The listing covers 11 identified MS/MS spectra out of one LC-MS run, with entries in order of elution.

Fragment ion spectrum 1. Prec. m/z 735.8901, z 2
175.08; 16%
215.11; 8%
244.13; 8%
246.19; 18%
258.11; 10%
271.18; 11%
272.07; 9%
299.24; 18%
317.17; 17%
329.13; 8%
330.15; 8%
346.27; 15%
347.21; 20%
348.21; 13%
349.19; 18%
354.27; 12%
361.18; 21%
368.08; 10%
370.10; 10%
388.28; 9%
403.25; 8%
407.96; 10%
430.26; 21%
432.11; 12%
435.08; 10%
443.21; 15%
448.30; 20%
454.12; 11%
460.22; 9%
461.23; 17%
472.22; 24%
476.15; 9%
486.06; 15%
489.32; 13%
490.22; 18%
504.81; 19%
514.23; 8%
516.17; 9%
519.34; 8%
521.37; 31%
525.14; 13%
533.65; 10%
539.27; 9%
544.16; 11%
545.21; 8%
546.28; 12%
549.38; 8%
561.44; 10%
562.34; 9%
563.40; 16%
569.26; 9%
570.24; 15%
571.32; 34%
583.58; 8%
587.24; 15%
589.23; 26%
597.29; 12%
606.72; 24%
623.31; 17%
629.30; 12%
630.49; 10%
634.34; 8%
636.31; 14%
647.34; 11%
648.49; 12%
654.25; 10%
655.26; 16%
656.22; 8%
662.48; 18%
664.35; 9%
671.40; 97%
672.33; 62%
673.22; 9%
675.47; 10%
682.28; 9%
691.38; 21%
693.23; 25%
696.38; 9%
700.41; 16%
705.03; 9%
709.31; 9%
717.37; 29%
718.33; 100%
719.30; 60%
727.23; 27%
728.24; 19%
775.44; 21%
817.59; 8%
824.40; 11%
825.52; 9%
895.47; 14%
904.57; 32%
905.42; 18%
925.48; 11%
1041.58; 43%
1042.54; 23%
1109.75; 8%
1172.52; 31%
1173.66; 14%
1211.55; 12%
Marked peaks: y3 +GIK at 317.17, y5 +TQ at 546.28, y7 +TQ at 775.44, y7 2+ at 388.28, y8 +E at 904.57, y9 +H at 1041.58, y9 2+ at 521.37, y10 +M at 1172.52, y11 2+ +V at 636.31, b3 +KAV at 299.24, b4 +M at 430.26, b6 +HE at 696.38, b8 +TQ at 925.48, b9 2+ +T at 514.23, b11 +QG at 1211.55, b5-H2O at 549.38, a3 at 271.18, a5 at 539.27, y8 13C at 905.42, y9 13C at 1042.54, y10 13C at 1173.66
Rank 1: KAVMHETQTQGIK
How sure: 99%
Other candidates: none in contention

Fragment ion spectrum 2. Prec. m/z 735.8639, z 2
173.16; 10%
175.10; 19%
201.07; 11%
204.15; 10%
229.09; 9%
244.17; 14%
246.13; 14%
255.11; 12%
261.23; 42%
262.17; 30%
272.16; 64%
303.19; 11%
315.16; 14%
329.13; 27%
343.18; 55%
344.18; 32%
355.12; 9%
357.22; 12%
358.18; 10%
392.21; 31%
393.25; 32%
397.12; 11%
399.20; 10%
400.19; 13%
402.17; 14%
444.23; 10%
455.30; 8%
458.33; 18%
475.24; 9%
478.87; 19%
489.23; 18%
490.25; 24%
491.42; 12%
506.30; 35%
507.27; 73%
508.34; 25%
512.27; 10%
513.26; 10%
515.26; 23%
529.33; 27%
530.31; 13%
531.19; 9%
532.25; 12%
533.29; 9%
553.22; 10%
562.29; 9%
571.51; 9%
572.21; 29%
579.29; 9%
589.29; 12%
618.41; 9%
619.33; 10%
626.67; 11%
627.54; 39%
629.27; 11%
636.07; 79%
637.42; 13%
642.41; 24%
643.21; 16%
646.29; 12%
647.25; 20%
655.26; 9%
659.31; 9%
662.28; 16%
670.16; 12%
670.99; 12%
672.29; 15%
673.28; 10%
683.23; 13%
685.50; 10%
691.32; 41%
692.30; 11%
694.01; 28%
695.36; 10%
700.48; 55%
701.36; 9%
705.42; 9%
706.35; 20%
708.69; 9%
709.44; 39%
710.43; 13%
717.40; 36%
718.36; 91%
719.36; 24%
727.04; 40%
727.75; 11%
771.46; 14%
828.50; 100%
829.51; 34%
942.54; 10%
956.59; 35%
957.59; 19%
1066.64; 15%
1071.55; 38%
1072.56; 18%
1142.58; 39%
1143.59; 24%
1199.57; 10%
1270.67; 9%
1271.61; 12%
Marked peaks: y1 +R at 175.10, y2 +P at 272.16, y4 +GE at 458.33, y5 +A at 529.33, y6 +I at 642.41, y7 +E at 771.46, y8 +G at 828.50, y9 +K at 956.59, y9 2+ at 478.87, y10 +D at 1071.55, y11 +A at 1142.58, y12 +Q at 1270.67, y12 2+ at 636.07, b2 +AE at 201.07, b3 +Q at 329.13, b4 +A at 400.19, b5 +D at 515.26, b9 at 942.54, b10 2+ +A at 507.27, b12 +GE at 1199.57, y5-NH3 at 512.27, a2 at 173.16, b7 or y13 2+ at 700.48, parent-H2O 2+ at 727.04, y5 13C at 530.31, y9 13C at 957.59, y10 13C at 1072.56, y11 13C at 1143.59
Rank 1: AEQADKGEIAGEPR
How sure: 99%
Other candidates: none in contention

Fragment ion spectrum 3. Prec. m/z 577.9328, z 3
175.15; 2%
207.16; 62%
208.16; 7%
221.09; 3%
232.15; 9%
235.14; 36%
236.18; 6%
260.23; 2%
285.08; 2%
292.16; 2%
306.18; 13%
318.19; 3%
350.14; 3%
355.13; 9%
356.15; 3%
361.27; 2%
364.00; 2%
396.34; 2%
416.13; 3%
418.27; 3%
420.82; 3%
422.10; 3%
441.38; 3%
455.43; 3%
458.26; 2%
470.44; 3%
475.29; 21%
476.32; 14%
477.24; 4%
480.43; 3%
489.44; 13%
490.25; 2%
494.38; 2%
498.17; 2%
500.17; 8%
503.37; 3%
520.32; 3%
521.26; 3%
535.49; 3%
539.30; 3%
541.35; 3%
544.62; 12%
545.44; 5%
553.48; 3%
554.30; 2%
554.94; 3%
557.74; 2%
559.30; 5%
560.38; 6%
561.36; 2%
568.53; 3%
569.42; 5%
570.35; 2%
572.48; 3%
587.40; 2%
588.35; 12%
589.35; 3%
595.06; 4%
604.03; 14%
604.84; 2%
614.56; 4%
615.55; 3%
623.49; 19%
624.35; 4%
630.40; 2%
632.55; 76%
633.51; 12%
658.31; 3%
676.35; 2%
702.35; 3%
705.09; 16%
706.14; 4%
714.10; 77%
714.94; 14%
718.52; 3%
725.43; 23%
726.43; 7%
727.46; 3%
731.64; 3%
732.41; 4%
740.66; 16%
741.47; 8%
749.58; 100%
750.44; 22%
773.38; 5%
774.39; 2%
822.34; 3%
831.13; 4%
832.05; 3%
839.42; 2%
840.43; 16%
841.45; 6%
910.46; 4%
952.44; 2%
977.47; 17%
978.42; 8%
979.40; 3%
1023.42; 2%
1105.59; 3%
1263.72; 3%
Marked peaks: y1 +R at 175.15, y2 +G at 232.15, y3 +E at 361.27, y4 +G at 418.27, y5 +G at 475.29, y6 +L at 588.35, y7 +H at 725.43, y8 +D at 840.43, y8 2+ at 420.82, y9 +H at 977.47, y9 2+ at 489.44, y10 +Q at 1105.59, y10 2+ at 553.48, y11 2+ +T at 604.03, y12 2+ +G at 632.55, y13 2+ +Y at 714.10, y14 2+ +A at 749.58, y14 3+ at 500.17, b2 +AY at 235.14, b3 +A at 306.18, y12-H2O 2+ at 623.49, y13-H2O 2+ at 705.09, a2 at 207.16, y6 13C at 589.35, y7 13C at 726.43, y8 13C at 841.45, y9 13C at 978.42
Rank 1: AYAYGTQHDHLGGEGR
How sure: 99%
Other candidates: none in contention

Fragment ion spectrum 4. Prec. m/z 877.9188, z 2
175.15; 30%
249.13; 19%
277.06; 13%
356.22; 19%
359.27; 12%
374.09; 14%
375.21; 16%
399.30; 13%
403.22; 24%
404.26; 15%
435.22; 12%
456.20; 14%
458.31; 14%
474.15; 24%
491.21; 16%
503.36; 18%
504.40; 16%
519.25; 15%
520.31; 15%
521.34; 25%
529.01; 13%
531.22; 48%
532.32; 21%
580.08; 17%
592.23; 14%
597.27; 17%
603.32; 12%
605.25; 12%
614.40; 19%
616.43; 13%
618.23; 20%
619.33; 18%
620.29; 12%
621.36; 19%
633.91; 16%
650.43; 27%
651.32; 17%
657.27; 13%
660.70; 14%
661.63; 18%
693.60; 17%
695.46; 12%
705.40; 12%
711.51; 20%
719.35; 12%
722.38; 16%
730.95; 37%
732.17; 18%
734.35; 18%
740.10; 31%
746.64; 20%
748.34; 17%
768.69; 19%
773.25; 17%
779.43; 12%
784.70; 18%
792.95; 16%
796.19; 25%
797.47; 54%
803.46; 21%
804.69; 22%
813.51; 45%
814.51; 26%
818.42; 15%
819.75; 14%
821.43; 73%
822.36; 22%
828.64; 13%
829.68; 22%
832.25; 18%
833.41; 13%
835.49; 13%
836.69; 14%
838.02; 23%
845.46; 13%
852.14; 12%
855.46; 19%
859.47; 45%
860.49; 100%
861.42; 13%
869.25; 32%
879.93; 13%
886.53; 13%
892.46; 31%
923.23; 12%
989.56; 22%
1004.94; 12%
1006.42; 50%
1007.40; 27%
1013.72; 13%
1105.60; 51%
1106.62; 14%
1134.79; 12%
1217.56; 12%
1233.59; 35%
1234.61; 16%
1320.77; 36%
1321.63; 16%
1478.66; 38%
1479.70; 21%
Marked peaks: y1 +R at 175.15, y4 +QMY at 597.27, y5 +H at 734.35, y6 +S at 821.43, y7 +A at 892.46, y8 +N at 1006.42, y9 +V at 1105.60, y10 +Q at 1233.59, y11 +S at 1320.77, y12 2+ +T at 711.51, y13 +G at 1478.66, y13 2+ at 740.10, b2 +LY at 277.06, b4 +GT at 435.22, b6 +SQ at 650.43, b8-H2O at 845.46, a2 at 249.13, a8 at 835.49, parent-H2O 2+ at 869.25, y6 13C at 822.36, y8 13C at 1007.40, y9 13C at 1106.62, y10 13C at 1234.61, y11 13C at 1321.63, y13 13C at 1479.70
Rank 1: LYGTSQVNASHQMYR
How sure: 99%
Other candidates: none in contention

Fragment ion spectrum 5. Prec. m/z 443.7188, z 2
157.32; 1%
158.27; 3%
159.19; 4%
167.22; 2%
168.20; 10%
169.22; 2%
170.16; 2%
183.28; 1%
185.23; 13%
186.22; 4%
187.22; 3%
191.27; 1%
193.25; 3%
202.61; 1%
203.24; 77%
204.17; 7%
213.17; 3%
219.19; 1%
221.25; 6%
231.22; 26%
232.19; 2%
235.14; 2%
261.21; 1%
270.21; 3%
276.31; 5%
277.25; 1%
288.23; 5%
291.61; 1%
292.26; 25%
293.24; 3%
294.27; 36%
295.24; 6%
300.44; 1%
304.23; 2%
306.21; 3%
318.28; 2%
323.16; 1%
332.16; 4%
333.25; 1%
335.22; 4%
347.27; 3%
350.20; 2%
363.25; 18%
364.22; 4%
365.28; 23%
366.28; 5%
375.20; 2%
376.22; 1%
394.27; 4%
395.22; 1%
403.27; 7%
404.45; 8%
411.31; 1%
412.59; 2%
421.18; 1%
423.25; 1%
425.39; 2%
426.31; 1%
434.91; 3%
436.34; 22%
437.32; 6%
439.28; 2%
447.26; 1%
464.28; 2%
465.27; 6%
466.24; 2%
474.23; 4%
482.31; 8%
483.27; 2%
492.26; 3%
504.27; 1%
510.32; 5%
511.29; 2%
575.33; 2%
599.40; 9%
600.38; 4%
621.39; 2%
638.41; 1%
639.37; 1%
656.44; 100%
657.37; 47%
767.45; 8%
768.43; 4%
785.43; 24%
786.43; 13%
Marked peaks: y2 +FK at 294.27, y3 +A at 365.28, y4 +A at 436.34, y5 +Y at 599.40, y6 +G at 656.44, y7 +E at 785.43, b2 +TE at 231.22, b3 +G at 288.23, y2-H2O at 276.31, y3-H2O at 347.27, y7-H2O at 767.45, b2-H2O at 213.17, b3-H2O at 270.21, a2 at 203.24, y3 13C at 366.28, y4 13C at 437.32, y5 13C at 600.38, y6 13C at 657.37, y7 13C at 786.43
Rank 1: TEGYAAFK
How sure: 99%
Other candidates: none in contention

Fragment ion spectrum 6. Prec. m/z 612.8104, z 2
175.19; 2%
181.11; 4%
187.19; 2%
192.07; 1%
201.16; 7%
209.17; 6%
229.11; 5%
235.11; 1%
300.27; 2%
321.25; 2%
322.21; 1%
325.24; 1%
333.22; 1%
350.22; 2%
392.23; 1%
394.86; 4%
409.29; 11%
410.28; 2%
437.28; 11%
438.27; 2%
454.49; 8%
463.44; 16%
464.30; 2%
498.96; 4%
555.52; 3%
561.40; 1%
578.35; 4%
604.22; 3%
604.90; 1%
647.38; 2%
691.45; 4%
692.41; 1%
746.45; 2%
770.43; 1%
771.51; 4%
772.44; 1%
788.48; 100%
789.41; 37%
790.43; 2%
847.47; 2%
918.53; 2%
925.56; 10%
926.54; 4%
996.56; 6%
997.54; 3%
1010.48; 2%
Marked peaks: y1 +R at 175.19, y3 +GT at 333.22, y5 +NM at 578.35, y6 +I at 691.45, y7 +P at 788.48, y7 2+ at 394.86, y8 +H at 925.56, y8 2+ at 463.44, y9 +A at 996.56, y9 2+ at 498.96, y10 2+ +I at 555.52, b2 +DI at 229.11, b4 +AH at 437.28, b6 +PI at 647.38, y7-NH3 at 771.51, y8-H2O 2+ at 454.49, a2 at 201.16, a4 at 409.29, b4 13C at 438.27, y6 13C at 692.41, y7-NH3 13C at 772.44, y7 13C at 789.41, y8 13C at 926.54, y9 13C at 997.54
Rank 1: DIAHPINMGTR
How sure: 99%
Other candidates: none in contention

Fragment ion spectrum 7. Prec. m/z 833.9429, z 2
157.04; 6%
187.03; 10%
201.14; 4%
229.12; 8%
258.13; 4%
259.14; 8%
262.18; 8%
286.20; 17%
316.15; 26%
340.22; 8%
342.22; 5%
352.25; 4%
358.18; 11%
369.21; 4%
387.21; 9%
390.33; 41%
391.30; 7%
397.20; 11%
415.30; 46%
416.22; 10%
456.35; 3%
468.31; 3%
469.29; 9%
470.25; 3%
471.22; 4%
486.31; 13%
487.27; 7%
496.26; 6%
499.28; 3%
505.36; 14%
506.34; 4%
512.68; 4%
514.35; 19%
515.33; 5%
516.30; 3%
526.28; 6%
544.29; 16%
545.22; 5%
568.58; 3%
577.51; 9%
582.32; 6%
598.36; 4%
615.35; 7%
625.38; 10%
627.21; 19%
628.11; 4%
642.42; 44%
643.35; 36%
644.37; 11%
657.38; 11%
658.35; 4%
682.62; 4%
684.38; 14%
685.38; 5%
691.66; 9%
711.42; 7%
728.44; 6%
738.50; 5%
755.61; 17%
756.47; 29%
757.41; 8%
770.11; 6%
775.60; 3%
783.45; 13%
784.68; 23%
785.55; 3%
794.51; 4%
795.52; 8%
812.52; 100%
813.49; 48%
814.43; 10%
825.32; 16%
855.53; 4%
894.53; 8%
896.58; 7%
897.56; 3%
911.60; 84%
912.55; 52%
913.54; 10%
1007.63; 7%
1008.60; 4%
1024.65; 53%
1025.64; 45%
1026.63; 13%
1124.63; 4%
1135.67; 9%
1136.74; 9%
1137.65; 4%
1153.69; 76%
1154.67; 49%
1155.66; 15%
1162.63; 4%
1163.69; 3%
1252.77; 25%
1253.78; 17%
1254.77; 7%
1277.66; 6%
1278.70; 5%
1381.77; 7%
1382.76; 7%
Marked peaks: y3 +SRK at 390.33, y4 +D at 505.36, y5 +H at 642.42, y6 +I at 755.61, y7 +G at 812.52, y8 +V at 911.60, y8 2+ at 456.35, y9 +I at 1024.65, y10 +E at 1153.69, y10 2+ at 577.51, y11 +V at 1252.77, y11 2+ at 627.21, y12 +E at 1381.77, y12 2+ at 691.66, y14 2+ +GE at 784.68, b2 +VG at 157.04, b3 +E at 286.20, b4 +E at 415.30, b5 +V at 514.35, b7 +EI at 756.47, b8 +V at 855.53, b11 +GIH at 1162.63, b12 +D at 1277.66, y7-H2O at 794.51, y7-NH3 at 795.52, y10-H2O at 1135.67, b4-H2O at 397.20, b5-H2O at 496.26, a3 at 258.13, a4 at 387.21, a5 at 486.31, a6 at 615.35, a7 at 728.44, b6-H2O or y5-NH3 at 625.38, parent-H2O 2+ at 825.32, y3 13C at 391.30, b4 13C at 416.22, y4 13C at 506.34, b5 13C at 515.33, b7 13C at 757.41, y7 13C at 813.49, y10 13C at 1154.67, b11 13C at 1163.69, y11 13C at 1253.78, b12 13C at 1278.70
Rank 1: VGEEVEIVGIHDSRK
How sure: 99%
Other candidates: none in contention

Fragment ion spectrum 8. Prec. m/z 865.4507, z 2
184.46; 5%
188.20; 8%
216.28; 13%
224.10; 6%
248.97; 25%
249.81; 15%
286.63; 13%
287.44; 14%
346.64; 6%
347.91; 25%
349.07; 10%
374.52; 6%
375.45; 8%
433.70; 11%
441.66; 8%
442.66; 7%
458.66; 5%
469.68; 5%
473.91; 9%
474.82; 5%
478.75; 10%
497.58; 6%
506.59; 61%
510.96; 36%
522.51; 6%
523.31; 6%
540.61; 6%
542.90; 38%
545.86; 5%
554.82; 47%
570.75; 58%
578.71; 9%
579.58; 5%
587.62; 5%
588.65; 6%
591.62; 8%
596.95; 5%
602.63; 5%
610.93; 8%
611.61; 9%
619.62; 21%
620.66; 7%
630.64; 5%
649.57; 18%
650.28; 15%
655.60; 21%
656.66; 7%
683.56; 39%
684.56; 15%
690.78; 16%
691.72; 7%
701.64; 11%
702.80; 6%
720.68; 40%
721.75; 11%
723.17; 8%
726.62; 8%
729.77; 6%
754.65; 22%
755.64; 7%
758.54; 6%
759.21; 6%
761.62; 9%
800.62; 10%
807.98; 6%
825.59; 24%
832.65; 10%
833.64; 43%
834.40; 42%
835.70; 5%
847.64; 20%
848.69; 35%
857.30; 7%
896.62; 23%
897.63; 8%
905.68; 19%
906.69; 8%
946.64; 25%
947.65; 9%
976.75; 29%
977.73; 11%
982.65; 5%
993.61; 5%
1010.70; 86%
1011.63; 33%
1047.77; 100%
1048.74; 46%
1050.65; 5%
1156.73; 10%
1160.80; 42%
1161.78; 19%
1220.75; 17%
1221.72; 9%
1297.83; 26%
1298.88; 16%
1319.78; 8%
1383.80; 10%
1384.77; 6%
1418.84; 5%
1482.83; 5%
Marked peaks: y6 at 720.68, y8 +AN at 905.68, y9 +A at 976.75, y10 +A at 1047.77, y11 +I at 1160.80, y12 +H at 1297.83, y12 2+ at 649.57, y13 2+ +M(ox) at 723.17, y14 2+ +A at 758.54, b6 at 683.56, b7 +A at 754.65, b8 +A at 825.59, b9 +A at 896.62, b10 +N at 1010.70, b12 +PL at 1220.75, b13 +Y at 1383.80, b14 +V at 1482.83, b10-NH3 at 993.61, a6 at 655.60, a7 at 726.62, a10 at 982.65, b6 13C at 684.56, y6 13C at 721.75, b7 13C at 755.64, b9 13C at 897.63, y8 13C at 906.69, y9 13C at 977.73, b10 13C at 1011.63, y10 13C at 1048.74, y11 13C at 1161.78, b12 13C at 1221.72, y12 13C at 1298.88, b13 13C at 1384.77
Rank 1: DVAM(ox)HIAAANPLYVTK
How sure: 99%
Other candidates: none in contention

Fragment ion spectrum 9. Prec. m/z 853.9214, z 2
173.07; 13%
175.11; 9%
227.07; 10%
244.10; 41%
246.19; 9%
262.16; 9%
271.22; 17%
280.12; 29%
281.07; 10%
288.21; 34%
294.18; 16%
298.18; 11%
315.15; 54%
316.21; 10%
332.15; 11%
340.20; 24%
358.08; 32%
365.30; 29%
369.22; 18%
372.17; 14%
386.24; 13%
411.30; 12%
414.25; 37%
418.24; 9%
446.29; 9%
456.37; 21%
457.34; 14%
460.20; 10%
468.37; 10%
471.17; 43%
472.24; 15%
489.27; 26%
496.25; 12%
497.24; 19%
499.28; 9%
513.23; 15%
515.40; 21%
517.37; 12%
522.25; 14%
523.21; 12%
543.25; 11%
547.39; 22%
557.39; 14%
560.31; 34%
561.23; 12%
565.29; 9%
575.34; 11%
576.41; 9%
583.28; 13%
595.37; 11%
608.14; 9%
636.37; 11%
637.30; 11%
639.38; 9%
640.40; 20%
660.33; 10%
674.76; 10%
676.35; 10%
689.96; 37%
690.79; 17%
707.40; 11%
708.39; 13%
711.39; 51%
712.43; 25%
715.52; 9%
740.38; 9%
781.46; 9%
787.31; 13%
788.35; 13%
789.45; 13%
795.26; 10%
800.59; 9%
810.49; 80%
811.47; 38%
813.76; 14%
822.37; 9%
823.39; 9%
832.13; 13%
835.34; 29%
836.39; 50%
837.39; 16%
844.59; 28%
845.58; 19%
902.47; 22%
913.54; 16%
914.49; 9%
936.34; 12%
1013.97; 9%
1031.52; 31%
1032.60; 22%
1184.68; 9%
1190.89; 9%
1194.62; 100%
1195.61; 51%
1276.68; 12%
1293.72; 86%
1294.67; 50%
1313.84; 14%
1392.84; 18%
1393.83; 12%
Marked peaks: y1 +R at 175.11, y2 +L at 288.21, y4 +GD at 460.20, y5 +S at 547.39, y6 +I at 660.33, y8 +NQ at 902.47, y9 +E at 1031.52, y10 +Y at 1194.62, y11 +V at 1293.72, y12 +V at 1392.84, b2 +DG at 173.07, b3 +A at 244.10, b4 +A at 315.15, b5 +V at 414.25, b6 +V at 513.23, b7 +Y at 676.35, y2-NH3 at 271.22, a5 or y3-NH3 at 386.24, y11-NH3 or a13 at 1276.68, y9 13C at 1032.60, y10 13C at 1195.61, y11 13C at 1294.67, y12 13C at 1393.83
Rank 1: DGAAVVYENQISGDLR
How sure: 99%
Other candidates: none in contention

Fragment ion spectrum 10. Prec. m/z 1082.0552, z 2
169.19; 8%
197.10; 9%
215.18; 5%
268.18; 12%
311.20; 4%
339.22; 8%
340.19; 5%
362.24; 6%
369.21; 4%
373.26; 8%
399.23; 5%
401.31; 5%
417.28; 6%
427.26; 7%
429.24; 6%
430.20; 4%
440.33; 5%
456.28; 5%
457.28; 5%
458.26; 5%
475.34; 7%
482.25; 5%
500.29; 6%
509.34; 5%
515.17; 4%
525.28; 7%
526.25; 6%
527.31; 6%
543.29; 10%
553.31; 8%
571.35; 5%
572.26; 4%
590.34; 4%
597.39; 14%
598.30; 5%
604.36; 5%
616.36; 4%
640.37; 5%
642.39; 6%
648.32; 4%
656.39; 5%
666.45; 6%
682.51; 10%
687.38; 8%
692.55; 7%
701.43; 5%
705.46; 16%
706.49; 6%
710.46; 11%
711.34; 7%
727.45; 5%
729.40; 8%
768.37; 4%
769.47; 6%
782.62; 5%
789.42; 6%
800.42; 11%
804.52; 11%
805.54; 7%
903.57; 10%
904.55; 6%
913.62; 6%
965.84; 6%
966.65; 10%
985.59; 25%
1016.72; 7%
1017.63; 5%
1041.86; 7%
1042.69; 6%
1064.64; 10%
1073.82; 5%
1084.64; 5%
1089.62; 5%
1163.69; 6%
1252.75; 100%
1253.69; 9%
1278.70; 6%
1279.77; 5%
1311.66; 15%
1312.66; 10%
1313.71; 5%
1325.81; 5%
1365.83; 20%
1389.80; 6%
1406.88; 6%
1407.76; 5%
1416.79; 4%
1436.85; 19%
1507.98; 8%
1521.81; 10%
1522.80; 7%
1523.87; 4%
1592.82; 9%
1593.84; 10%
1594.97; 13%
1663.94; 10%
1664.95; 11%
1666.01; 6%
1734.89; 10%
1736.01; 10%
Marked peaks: y3 +NTK at 362.24, y4 +L at 475.34, y5 +E at 604.36, y6 +T at 705.46, y7 +V at 804.52, y8 +V at 903.57, y10 +FI at 1163.69, y11 +D at 1278.70, y12 +Q at 1406.88, y13 +D at 1521.81, y14 +A at 1592.82, y15 +A at 1663.94, y16 +A at 1734.89, b4 at 429.24, b5 +A at 500.29, b6 +A at 571.35, b7 +A at 642.39, y4-NH3 at 458.26, y6-H2O at 687.38, y12-NH3 at 1389.80, b2-H2O at 215.18, b5-H2O at 482.25, b6-H2O at 553.31, a4 at 401.31, a6 at 543.29, a8 at 729.40, y6 13C at 706.49, y7 13C at 805.54, y8 13C at 904.55, y11 13C at 1279.77, y12 13C at 1407.76, y13 13C at 1522.80, y14 13C at 1593.84, y15 13C at 1664.95, y16 13C at 1736.01
Rank 1: MTPVAAADQDFIVVTELNTK
How sure: 99%
Other candidates: none in contention

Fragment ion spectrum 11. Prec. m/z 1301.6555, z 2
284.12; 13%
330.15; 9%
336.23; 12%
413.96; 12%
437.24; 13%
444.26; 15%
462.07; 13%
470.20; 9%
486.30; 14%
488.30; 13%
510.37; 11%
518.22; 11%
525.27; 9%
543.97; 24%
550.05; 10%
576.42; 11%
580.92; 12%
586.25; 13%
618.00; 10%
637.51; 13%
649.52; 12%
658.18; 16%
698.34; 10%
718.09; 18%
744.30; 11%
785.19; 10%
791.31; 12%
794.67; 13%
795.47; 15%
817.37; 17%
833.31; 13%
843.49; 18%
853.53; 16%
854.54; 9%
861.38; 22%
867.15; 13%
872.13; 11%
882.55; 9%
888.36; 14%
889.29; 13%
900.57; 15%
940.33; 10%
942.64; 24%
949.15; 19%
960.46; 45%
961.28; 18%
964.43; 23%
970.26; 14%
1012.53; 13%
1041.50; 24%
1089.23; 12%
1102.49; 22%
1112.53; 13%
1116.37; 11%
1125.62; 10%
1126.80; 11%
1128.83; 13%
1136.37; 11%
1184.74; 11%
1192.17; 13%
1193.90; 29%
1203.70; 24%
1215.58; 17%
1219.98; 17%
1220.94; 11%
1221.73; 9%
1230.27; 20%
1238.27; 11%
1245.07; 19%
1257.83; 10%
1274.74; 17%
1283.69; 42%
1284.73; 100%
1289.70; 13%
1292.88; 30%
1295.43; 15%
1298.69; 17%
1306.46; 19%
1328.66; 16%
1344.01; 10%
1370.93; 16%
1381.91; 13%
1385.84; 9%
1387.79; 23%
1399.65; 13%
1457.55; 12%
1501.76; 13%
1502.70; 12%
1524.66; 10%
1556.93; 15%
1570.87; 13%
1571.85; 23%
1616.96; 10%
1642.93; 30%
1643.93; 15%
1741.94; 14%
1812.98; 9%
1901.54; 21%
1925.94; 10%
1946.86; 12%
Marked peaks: y5 at 576.42, y11 at 1203.70, y12 +A at 1274.74, y13 +I at 1387.79, y15 +AI at 1571.85, y16 +A at 1642.93, y17 +V at 1741.94, b8 at 861.38, b9 +V at 960.46, b11 +AA at 1102.49, b12 +I at 1215.58, b13 +I at 1328.66, b14 +A at 1399.65, b16 +GN at 1570.87, b18 +LE at 1812.98, y4-H2O at 444.26, parent-H2O 2+ at 1292.88, b9 13C at 961.28, y16 13C at 1643.93
Rank 1: YTDEGASHVAAIIAGNLETLNEVSK
How sure: 99%
Other candidates: none in contention

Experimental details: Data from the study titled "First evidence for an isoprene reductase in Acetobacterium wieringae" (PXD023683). Conditions of this sample: organism: enrichment culture (Acetobacterium wieringae and Comamonas sp.); material: cells; medium: H2/bicarbonate minimal medium; treatment: no isoprene; time: 10 days. Proteolysis: trypsin. Fragmentation was carried out by HCD, with Orbitrap Fusion Lumos as the instrument. Fragment tolerance: 0.5 m/z.